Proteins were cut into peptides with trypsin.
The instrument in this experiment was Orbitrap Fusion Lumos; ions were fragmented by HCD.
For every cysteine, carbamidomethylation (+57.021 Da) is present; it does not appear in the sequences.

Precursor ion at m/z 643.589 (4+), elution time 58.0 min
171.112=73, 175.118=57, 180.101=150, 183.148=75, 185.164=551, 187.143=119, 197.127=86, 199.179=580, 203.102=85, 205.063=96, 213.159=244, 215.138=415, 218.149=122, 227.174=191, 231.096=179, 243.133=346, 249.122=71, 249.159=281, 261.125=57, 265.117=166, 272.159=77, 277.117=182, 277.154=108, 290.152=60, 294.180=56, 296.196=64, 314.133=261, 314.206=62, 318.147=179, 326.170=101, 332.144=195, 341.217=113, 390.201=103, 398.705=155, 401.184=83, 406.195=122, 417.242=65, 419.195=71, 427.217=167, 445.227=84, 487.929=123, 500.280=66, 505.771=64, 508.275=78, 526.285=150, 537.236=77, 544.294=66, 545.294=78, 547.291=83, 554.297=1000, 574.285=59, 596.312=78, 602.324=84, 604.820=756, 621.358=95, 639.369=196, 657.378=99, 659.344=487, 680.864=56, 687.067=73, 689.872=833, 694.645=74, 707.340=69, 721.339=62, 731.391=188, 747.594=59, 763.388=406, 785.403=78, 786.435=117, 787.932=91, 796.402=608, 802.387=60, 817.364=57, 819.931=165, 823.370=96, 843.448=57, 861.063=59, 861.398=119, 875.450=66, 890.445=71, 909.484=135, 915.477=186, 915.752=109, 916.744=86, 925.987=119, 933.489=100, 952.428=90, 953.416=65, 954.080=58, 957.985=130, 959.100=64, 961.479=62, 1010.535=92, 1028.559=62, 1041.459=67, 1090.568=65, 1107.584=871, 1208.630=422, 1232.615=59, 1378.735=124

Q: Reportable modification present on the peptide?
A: Modified: yes (oxidation on M10).

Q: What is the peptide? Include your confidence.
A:
#1 VLTETIFELM[Oxidation]GITPTLHGGQAQAK [0.99]

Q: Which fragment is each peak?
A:
int GI 171.112
a2 185.164
int LT-CO 187.143
int LT-H2O 197.127
int TE-CO 203.102
int M[Oxidation]G 205.063
b2 213.159
int LT 215.138
y2 218.149
int TE 231.096
int EL 243.133
int FE-CO 249.122
int LM[Oxidation] 261.125
int GIT 272.159
int FE 277.117
b3-H2O 296.196
int TET-H2O 314.133
b3 314.206
int LM[Oxidation]G 318.147
int TET 332.144
int IFE 390.201
y8^2+ 398.705
y4 417.242
int M[Oxidation]GIT 419.195
int LTET 445.227
y10^2+ 505.771
b5-H2O 526.285
int FELM[Oxidation] 537.236
b5 544.294
y11^2+ 554.297
y12-NH3^2+ 596.312
y6 602.324
y12^2+ 604.820
b6-H2O 639.369
b6 657.378
y7 659.344
y14-H2O^2+ 680.864
y14^2+ 689.872
y15-CH4SO^2+ 731.391
y15^2+ 763.388
b7-H2O 786.435
y16-CH4SO^2+ 787.932
y8 796.402
y16^2+ 819.931
y17-H2O^2+ 875.450
y9 909.484
b8-H2O 915.477
y18-CH4SO^2+ 925.987
b8 933.489
y18^2+ 957.985
y10 1010.535
b9-H2O 1028.559
y11-NH3 1090.568
y11 1107.584
y12 1208.630
b11-H2O 1232.615
y14 1378.735

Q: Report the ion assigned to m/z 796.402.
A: The ion at m/z 796.402 is y8, corresponding to the last 8 residues (HGGQAQAK), charge 1+.